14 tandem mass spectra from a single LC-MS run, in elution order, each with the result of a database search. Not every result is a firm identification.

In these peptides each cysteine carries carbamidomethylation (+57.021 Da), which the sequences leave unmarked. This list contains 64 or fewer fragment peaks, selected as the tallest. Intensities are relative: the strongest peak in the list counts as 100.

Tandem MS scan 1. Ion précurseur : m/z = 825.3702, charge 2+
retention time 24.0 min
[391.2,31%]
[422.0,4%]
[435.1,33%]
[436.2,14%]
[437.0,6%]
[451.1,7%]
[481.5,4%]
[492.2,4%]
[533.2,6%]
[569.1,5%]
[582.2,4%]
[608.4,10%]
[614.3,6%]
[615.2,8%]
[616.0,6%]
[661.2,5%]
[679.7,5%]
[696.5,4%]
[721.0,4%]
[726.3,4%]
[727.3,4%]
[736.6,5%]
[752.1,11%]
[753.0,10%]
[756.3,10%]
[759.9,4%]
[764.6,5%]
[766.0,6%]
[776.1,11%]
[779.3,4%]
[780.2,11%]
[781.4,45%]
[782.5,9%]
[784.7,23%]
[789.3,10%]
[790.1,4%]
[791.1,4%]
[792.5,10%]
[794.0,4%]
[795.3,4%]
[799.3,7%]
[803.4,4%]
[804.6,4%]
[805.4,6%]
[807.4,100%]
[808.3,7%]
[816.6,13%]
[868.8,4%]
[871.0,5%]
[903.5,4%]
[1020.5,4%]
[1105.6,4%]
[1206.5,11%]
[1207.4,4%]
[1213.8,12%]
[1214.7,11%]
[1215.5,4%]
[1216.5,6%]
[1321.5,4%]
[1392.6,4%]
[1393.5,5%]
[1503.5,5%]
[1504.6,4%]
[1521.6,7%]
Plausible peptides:
1) KQADTDAYTYSEEK at M+1 (prob. 0.60)
Ions assigned: 752.1 b13^2 or y13-18^2; 1206.5 y10; 756.3 y6; 1216.5 a11; 1503.5 y13-17; 1105.6 y9; 1207.4 y10 isotope; 1392.6 y12; 1504.6 y13-17 isotope; 1321.5 y11; 492.2 y4

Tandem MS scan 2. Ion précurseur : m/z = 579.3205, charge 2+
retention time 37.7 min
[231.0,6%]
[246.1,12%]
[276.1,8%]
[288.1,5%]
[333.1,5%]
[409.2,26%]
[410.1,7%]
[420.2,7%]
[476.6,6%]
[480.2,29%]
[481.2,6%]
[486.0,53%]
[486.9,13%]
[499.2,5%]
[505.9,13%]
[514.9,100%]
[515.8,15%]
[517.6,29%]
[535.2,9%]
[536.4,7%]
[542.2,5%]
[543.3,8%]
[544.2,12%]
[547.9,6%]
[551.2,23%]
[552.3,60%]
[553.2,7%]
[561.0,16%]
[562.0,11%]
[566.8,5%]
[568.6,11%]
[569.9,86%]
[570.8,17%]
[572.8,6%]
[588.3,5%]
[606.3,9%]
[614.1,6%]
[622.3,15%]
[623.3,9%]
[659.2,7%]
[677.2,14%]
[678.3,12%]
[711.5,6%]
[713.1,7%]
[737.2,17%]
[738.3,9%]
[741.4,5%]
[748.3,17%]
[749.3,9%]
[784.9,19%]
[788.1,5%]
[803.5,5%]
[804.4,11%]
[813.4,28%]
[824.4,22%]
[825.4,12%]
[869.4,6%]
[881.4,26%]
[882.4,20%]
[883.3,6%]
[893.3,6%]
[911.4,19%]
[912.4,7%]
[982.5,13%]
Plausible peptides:
1) SSSALPPTAVAR at M+1 (prob. 0.90)
Elemental formula: C49H85N15O17
Intensity explained: 23%
Backbone bonds with an ion: 6 of 11
Ions assigned: 569.9 precursor-18^2; 824.4 y8; 911.4 b10; 622.3 b7-18; 982.5 y10 or b11; 825.4 y8 isotope; 246.1 y2; 535.2 y11^2; 543.3 b6; 912.4 b10 isotope; 711.5 y7; 893.3 b10-18; 499.2 y5-18; 333.1 b4; 741.4 b8

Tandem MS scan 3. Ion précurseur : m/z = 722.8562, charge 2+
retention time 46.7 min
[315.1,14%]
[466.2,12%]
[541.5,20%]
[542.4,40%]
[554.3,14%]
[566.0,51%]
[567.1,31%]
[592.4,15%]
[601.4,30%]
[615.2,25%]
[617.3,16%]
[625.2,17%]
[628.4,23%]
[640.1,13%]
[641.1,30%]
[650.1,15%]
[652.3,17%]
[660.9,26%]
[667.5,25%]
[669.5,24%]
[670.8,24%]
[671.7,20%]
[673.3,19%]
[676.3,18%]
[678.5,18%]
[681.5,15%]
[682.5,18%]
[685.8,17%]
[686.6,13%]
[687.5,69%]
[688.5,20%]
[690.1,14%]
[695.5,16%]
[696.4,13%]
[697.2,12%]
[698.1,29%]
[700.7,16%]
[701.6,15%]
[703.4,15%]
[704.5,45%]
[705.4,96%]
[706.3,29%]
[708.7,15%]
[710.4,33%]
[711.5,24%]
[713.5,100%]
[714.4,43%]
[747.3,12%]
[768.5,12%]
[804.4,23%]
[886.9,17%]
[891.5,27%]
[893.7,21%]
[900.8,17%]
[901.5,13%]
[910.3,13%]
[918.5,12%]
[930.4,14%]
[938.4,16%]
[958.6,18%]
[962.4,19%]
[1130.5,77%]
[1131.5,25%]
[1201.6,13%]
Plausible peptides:
1) DQAPAASGPN[Deamidated]QIFK (prob. 0.90)
2) DQAPAASGPNQ[Deamidated]IFK (prob. 0.05)
Elemental formula: C63H97N17O22
Intensity explained: 31%
Backbone bonds with an ion: 7 of 13
Ions assigned, assuming the first: 713.5 precursor-18^2; 1130.5 y11; 566.0 y11^2; 641.1 b7; 601.4 y12^2; 698.1 b8; 891.5 y8; 1131.5 y11 isotope; 804.4 y7; 962.4 y9; 315.1 b3; 554.3 b6; 1201.6 y12; 910.3 b10; 466.2 b5-17; 747.3 y6

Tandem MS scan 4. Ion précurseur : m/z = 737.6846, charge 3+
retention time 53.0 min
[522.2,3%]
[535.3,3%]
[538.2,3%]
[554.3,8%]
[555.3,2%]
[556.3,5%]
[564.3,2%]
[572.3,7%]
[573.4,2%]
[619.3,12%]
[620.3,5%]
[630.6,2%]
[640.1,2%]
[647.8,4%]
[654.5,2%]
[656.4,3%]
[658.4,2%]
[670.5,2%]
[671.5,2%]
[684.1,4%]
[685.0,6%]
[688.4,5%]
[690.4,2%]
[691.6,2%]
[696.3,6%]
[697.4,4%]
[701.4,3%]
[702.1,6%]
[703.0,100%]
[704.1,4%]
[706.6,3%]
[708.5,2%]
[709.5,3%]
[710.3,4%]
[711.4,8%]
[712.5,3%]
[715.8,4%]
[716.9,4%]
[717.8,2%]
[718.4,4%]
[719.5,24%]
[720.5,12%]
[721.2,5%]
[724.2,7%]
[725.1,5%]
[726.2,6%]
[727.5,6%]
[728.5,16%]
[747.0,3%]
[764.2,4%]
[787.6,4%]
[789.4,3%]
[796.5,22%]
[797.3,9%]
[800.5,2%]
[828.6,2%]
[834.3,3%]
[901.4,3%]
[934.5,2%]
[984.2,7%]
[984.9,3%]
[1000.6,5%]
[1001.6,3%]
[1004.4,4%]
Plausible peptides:
1) NKDYGGEPFIDGQAVPYDPK at M+1 (prob. 0.55)
Ions assigned: 796.5 b15^2; 619.3 y5; 711.4 b13^2; 620.3 y5 isotope; 718.4 y6; 764.2 b7; 789.4 y7; 522.2 y4

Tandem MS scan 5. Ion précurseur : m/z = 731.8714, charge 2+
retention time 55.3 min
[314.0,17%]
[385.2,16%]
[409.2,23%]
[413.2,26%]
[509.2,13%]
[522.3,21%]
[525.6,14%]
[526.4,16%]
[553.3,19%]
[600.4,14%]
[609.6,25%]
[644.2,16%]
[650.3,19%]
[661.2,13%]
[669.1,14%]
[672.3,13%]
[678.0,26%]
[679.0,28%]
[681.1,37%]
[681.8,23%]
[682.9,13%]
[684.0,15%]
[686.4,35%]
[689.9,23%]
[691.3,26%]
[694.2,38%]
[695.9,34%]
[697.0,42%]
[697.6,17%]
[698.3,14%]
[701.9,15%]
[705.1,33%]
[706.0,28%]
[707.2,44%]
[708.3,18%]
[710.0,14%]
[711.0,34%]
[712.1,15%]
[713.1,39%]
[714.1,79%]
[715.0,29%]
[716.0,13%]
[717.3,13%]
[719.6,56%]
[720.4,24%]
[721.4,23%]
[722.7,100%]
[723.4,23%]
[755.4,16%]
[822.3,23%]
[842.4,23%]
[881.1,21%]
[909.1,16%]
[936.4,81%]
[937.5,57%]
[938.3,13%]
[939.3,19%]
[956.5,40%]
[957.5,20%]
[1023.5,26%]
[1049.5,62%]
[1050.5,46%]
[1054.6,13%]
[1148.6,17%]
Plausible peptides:
1) TPDVINDGQLSFR at M+1 (prob. 0.99)
Elemental formula: C63H100N18O22
Intensity explained: 37%
Backbone bonds with an ion: 9 of 12
Ions assigned: 722.7 precursor-18^2; 936.4 y8; 1049.5 y9; 937.5 y8 isotope; 1050.5 y9 isotope; 707.2 y6; 681.1 y12^2; 413.2 b4; 409.2 y3; 822.3 y7; 522.3 y4; 650.3 y5; 708.3 y6 isotope; 314.0 b3; 1148.6 y10; 385.2 a4; 526.4 b5; 755.4 b7; 525.6 y9^2

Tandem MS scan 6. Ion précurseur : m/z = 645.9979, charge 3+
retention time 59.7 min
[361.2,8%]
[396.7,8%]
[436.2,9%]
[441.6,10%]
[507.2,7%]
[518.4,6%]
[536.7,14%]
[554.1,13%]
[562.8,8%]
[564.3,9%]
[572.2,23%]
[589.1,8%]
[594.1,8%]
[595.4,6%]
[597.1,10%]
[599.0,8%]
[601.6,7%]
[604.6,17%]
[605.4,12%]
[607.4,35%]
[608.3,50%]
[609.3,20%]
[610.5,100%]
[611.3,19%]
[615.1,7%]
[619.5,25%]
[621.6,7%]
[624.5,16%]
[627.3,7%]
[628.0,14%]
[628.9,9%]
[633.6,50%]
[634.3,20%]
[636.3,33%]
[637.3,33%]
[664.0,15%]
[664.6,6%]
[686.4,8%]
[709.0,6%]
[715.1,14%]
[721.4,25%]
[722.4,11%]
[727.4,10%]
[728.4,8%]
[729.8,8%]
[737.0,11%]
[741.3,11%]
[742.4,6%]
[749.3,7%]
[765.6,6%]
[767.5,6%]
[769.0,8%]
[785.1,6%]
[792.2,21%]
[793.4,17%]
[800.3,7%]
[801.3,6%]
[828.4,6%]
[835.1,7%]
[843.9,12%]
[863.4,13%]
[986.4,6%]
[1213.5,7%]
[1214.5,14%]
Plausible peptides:
1) FTLTTYTAN[Deamidated]GAAITATSTK at M+2 (prob. 0.90)
Elemental formula: C85H136N20O31
Intensity explained: 38%
Backbone bonds with an ion: 10 of 18
Ions assigned: 608.3 y6; 607.4 b12^2; 721.4 y7; 572.2 b11^2; 792.2 y8; 609.3 y6 isotope; 604.6 y13^2; 664.0 b13^2; 536.7 b10^2; 863.4 y9; 554.1 y12^2; 843.9 b17^2 or y17^2; 722.4 y7 isotope; 727.4 b6; 436.2 y4; 564.3 b5; 562.8 b11-18^2; 361.2 y7^2; 396.7 y8^2; 507.2 y5; 1213.5 b12; 595.4 y13-18^2; 828.4 b7; 518.4 y11^2

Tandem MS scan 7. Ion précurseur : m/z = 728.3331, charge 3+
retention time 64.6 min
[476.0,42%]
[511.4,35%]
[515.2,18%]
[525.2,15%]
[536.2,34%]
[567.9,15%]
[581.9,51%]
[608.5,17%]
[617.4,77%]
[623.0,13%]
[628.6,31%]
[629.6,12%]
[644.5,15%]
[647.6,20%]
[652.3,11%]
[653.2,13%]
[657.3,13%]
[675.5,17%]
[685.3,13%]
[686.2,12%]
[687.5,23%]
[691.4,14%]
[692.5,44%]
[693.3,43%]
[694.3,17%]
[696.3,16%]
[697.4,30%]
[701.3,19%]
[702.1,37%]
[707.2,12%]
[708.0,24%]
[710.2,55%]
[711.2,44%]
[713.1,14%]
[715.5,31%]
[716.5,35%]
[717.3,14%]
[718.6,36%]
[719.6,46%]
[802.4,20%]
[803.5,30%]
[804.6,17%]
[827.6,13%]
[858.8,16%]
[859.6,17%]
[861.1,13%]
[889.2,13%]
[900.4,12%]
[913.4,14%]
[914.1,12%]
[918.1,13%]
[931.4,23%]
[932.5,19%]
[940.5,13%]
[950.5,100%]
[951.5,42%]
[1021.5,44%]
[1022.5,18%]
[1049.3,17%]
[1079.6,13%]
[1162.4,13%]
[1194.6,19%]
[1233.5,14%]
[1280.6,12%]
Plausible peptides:
1) WGCNN[Deamidated]GQACIAPDYIITTK (prob. 0.50)
2) WGCN[Deamidated]NGQACIAPDYIITTK (prob. 0.10)
Ions assigned, assuming the first: 950.5 y8; 617.4 b11^2; 581.9 b10^2; 1021.5 y9; 476.0 y8^2; 951.5 y8 isotope; 511.4 y9^2; 1022.5 y9 isotope; 608.5 b11-18^2; 1049.3 b9; 567.9 y10^2; 525.2 b9^2; 1233.5 b11; 918.1 b16^2; 1162.4 b10; 889.2 b8

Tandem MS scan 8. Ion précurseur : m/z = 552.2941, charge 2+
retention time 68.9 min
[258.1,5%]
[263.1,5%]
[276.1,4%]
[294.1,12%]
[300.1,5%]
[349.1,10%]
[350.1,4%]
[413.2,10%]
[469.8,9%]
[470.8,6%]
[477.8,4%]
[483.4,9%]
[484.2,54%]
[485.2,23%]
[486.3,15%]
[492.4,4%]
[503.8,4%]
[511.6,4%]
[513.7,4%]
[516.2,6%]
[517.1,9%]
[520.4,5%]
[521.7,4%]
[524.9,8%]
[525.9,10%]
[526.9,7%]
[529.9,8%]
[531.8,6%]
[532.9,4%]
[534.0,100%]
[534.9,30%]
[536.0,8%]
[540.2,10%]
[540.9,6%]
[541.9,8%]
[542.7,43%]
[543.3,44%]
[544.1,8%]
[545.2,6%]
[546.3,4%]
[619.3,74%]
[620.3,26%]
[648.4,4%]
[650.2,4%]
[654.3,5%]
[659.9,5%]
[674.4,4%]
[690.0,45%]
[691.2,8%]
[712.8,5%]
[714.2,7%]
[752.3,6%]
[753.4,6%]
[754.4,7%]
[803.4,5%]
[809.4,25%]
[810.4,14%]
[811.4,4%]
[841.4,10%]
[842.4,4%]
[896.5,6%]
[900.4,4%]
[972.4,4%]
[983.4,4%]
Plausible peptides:
1) LWLAPEVSST at M+1 (prob. 0.99)
Elemental formula: C51H79N11O16
Intensity explained: 37%
Backbone bonds with an ion: 6 of 9
Ions assigned: 619.3 y6; 484.2 b4; 542.7 precursor-18^2; 620.3 y6 isotope; 809.4 b7; 485.2 b4 isotope; 810.4 b7 isotope; 294.1 y3; 413.2 b3; 896.5 b8; 803.4 y8; 300.1 b2; 276.1 y3-18; 983.4 b9

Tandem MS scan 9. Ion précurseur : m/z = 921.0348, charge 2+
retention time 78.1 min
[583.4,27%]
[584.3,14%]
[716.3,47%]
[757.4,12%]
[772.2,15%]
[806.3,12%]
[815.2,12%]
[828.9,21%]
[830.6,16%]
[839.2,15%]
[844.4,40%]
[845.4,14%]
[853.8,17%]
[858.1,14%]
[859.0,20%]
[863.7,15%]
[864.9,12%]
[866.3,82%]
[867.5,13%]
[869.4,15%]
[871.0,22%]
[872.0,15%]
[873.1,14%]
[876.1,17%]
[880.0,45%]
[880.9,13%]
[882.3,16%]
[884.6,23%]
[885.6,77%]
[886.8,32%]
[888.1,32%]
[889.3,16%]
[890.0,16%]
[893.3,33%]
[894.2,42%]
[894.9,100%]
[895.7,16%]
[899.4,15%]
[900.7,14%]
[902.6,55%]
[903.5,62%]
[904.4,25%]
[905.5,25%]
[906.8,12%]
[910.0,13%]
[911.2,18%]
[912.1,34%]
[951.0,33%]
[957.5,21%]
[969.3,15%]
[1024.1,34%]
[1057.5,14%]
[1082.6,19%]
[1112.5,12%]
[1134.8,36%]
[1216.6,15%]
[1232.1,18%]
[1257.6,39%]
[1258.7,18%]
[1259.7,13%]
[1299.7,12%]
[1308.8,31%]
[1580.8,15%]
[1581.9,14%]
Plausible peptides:
1) ALILGMENLSSQPLILK at M+1 (prob. 0.50)
Ions assigned: 885.6 y8; 1257.6 b12; 886.8 y8 isotope; 583.4 y5; 1258.7 b12 isotope; 1580.8 b15; 772.2 y14^2; 1581.9 b15 isotope; 584.3 y5 isotope; 1112.5 y10 or b11-17

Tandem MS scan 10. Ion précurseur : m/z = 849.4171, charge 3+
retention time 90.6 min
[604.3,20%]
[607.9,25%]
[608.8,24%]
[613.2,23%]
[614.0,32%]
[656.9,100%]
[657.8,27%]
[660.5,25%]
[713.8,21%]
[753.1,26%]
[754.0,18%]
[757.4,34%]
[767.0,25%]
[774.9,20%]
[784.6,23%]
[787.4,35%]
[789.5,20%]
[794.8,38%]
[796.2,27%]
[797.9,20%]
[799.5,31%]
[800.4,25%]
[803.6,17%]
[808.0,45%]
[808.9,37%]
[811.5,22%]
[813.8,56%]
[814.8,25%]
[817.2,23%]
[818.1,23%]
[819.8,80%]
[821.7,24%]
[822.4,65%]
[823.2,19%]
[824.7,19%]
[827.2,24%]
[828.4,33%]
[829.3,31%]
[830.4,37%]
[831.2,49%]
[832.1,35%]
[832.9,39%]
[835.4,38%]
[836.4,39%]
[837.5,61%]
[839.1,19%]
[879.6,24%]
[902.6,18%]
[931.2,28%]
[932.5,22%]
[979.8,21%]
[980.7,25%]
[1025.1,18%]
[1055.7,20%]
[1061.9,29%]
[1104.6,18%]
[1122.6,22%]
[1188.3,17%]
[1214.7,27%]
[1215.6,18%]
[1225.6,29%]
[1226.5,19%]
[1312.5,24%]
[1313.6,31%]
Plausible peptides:
1) AALCSLATLMSISPNDTFVEFEK at M+2 (prob. 0.50)
Ions assigned: 656.9 y11^2; 822.4 y14^2; 1225.6 y10; 1061.9 b20^2; 607.9 b12-18^2; 660.5 b13^2; 1312.5 y11; 713.8 y12^2; 1226.5 y10 isotope

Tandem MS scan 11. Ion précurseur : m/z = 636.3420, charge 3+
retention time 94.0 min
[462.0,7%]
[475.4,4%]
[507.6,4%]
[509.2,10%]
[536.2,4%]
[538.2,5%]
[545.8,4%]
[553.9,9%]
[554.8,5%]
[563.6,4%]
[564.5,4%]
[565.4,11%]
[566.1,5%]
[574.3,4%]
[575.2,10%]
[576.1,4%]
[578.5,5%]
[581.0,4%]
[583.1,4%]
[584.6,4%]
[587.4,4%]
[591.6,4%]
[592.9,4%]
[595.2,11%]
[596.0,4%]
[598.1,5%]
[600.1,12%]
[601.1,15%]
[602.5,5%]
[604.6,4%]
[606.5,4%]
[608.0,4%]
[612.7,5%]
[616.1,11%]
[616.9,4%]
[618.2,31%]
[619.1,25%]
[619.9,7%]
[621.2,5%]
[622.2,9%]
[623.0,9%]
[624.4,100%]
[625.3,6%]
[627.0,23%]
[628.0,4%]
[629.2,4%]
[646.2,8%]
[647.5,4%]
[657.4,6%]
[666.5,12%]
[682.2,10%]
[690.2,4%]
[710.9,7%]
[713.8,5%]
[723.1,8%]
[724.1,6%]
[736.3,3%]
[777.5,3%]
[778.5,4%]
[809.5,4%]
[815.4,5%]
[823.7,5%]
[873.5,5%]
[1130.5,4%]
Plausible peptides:
1) ELGNLLQMTFLALNSNK at M+1 (prob. 0.30)
2) EIGNLLQMTFLALNSNK at M+1 (prob. 0.30)
Ions assigned, assuming the first: 666.5 b12^2; 565.4 b10-18^2; 575.2 y5; 509.2 b5-18; 622.2 b6-18 or b11-18^2; 723.1 b13^2; 646.2 y6; 462.0 y4; 576.1 y5 isotope

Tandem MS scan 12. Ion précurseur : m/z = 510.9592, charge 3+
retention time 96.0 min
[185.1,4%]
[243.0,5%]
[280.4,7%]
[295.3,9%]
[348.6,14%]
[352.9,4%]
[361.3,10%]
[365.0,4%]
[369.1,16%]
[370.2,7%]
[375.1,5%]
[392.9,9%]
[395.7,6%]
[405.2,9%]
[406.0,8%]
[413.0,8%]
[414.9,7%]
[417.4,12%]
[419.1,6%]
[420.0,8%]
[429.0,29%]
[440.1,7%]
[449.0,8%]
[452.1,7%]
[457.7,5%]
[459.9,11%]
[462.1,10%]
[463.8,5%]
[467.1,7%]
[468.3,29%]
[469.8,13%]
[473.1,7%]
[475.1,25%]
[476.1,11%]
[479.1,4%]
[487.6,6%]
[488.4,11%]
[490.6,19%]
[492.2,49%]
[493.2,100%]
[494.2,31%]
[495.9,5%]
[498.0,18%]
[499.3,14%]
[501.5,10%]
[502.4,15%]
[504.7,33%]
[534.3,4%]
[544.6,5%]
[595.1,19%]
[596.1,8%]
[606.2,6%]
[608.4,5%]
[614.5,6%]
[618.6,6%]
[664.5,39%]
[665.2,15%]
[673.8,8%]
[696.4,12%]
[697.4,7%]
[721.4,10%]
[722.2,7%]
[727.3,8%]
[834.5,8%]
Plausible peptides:
1) LAFLYLLTGYLDK at M+1 (prob. 0.99)
Elemental formula: C76H116N14O19
Intensity explained: 28%
Backbone bonds with an ion: 6 of 12
Ions assigned: 664.5 y11-18^2; 504.7 precursor-18^3; 468.3 b8^2; 595.1 y5; 348.6 y6^2; 696.4 y6; 462.1 y8^2; 721.4 b6; 361.3 b6^2; 405.2 y7^2; 673.8 y11^2; 834.5 b7; 596.1 y5 isotope; 697.4 y6 isotope; 375.1 y3; 608.4 b5; 185.1 b2

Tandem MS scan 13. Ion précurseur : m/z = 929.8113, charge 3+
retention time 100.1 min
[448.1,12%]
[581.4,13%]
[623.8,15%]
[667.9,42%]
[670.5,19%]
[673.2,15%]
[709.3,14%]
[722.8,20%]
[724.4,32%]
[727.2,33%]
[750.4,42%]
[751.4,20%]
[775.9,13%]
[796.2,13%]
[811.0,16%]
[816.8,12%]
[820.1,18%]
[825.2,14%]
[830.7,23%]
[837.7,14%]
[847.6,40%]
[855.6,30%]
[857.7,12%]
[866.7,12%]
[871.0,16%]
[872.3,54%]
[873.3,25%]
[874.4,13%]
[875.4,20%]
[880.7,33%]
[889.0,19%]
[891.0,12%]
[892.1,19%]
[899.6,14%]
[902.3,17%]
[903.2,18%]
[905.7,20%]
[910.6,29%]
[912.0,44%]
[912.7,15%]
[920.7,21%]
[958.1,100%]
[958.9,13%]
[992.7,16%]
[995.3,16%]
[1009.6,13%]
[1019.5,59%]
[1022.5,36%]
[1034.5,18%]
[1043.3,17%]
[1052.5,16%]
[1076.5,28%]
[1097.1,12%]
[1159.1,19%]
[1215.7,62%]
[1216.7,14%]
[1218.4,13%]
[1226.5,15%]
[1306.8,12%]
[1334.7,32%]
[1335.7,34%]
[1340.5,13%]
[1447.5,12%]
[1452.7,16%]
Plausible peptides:
1) NSDDQLAQPSAVLLPLDQMPAFFLR at M+1 (prob. 0.50)
2) NSNDQLAEPSAVLLPLDQMPAFFLR at M+1 (prob. 0.40)
Ions assigned, assuming the first: 958.1 y17^2; 1019.5 b19^2; 872.3 b8; 667.9 y11^2; 750.4 y6; 1022.5 y18^2; 727.2 b14^2 or b7-17; 880.7 b17-18^2; 1334.7 y11; 724.4 y12^2; 873.3 b8 isotope; 830.7 y14^2; 751.4 y6 isotope; 670.5 b13^2; 1452.7 b14; 673.2 b6; 1226.5 b12; 1009.6 y8; 1306.8 b24^2

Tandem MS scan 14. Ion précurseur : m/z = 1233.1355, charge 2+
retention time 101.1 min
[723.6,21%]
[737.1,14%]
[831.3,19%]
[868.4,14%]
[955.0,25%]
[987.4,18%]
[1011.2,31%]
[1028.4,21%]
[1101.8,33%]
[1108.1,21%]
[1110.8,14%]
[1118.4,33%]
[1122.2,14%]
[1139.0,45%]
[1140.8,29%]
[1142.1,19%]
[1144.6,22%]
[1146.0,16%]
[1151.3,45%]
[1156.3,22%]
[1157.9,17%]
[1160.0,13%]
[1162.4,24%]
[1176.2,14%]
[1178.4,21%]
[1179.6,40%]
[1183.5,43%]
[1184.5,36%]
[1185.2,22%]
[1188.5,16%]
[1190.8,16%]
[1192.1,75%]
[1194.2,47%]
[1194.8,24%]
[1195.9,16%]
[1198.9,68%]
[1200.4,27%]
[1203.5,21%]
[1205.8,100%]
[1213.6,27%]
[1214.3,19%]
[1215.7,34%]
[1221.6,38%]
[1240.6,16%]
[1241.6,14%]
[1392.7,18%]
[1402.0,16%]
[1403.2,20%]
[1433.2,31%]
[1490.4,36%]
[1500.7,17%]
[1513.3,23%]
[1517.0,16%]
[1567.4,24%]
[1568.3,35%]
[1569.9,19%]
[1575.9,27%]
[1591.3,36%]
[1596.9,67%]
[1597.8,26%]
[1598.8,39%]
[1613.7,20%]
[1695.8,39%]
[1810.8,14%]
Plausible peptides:
1) PSPAGALEEEVLGGGNEATQKRVR (prob. 0.80)
Ions assigned: 1215.7 y11; 1101.8 y9; 723.6 b8; 1613.7 y15; 987.4 y8

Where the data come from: Protease for the digest: trypsin. Fragmentation mode: CID. Low-resolution MS/MS; allow 0.5 m/z on fragment masses.